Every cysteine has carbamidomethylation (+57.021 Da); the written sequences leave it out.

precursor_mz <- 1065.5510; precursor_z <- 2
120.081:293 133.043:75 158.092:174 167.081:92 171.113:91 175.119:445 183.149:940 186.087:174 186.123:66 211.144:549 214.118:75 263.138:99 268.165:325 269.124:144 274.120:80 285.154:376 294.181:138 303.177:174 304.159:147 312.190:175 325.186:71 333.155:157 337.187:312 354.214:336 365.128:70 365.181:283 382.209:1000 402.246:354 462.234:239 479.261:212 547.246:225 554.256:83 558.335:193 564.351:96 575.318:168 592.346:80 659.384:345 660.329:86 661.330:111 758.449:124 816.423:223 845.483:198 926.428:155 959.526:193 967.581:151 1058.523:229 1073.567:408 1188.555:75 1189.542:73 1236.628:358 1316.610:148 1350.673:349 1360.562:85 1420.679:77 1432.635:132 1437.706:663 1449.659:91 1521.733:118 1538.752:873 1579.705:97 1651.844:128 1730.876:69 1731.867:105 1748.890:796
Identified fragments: 382.209 -> b4 | 183.149 -> a2 | 1538.752 -> y14 | 1748.890 -> y16 | 1437.706 -> y13 | 211.144 -> b2 | 175.119 -> y1 | 1073.567 -> y10 | 285.154 -> int. LGN | 1236.628 -> y11 | 402.246 -> y3 | 1350.673 -> y12 | 659.384 -> y6 | 354.214 -> a4 | 268.165 -> b3 | 365.181 -> b4-NH3 | 462.234 -> b5-NH3 | 479.261 -> b5 | 845.483 -> y8 | 959.526 -> y9 | 558.335 -> y5 | 312.190 -> int. PIT | 303.177 -> y2 | 158.092 -> y1-NH3 | 575.318 -> b6-NH3 | 269.124 -> int. GNP | 294.181 -> int. PIT-H2O | 1651.844 -> y15 | 758.449 -> y7 | 1521.733 -> y14-NH3 | 1731.867 -> y16-NH3 | 564.351 -> a6 | 171.113 -> int. LG | 592.346 -> b6 | 1420.679 -> y13-NH3 | 325.186 -> int. NPI | 1730.876 -> y16-H2O
Ranking:
1. PLGNPITSNYNNSVTGVVQR (prob. 0.99)
Modified residues: none
Chemical formula: C91H148N28O31
Calculated mass: 2129.0865 Da
Order not fixed by the main ion series: P1-L2, G16-V17

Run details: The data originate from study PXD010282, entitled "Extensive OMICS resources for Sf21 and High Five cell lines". Species listed for the study: Spodoptera frugiperda and Trichoplusia ni. Recorded for this sample: strain: Sf21; material: cells; extract: tryptic peptides, high pH reversed-phase prefractionated; method: MaxQuant Andromeda peak list, HCD FTMS. The sample was digested using trypsin. Fragment peaks have been charge-reduced to 1+ wherever their charge could be determined.